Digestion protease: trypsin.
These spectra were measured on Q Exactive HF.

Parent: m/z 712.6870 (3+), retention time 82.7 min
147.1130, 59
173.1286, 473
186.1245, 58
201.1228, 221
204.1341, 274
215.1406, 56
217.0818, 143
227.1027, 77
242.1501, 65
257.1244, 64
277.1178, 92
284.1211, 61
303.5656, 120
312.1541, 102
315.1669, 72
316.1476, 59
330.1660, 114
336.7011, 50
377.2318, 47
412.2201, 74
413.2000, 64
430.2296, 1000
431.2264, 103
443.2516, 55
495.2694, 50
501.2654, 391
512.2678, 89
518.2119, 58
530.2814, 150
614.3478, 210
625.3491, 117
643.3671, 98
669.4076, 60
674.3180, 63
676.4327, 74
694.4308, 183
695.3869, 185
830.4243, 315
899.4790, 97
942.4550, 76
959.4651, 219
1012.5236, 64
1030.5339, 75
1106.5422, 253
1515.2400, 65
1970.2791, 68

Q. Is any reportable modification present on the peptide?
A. No, nothing to report.

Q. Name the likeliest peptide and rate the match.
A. {"TVDTLLQQMFESEIAPEGK": "99%"}

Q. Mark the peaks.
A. 147.1130 [y1]; 173.1286 [a2]; 186.1245 [y2-H2O]; 201.1228 [b2]; 204.1341 [y2]; 215.1406 [internal TL]; 217.0818 [internal DT]; 227.1027 [internal PE]; 242.1501 [internal LQ]; 257.1244 [internal QQ]; 277.1178 [internal FE]; 284.1211 [internal PEG]; 312.1541 [internal DTL-H2O]; 315.1669 [y3-H2O]; 316.1476 [b3]; 330.1660 [internal DTL]; 412.2201 [y4-H2O]; 413.2000 [y4-NH3]; 430.2296 [y4]; 443.2516 [internal DTLL]; 501.2654 [y5]; 512.2678 [b5-H2O]; 530.2814 [b5]; 614.3478 [y6]; 625.3491 [b6-H2O]; 643.3671 [b6]; 674.3180 [y12-H2O 2+]; 830.4243 [y8]; 899.4790 [b8]; 959.4651 [y9]; 1012.5236 [b9-H2O]; 1030.5339 [b9]; 1106.5422 [y10]

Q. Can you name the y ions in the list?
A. y1, y2, y4, y5, y6, y8, y9 and y10.

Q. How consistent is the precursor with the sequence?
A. The computed m/z is 712.6892; the error is therefore -3.0 ppm.

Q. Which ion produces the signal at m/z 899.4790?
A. The annotation at m/z 899.4790 is b8, which stands for the first 8 residues (TVDTLLQQ), charge 1+.

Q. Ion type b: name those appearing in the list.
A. b2, b3, b5, b6, b8 and b9.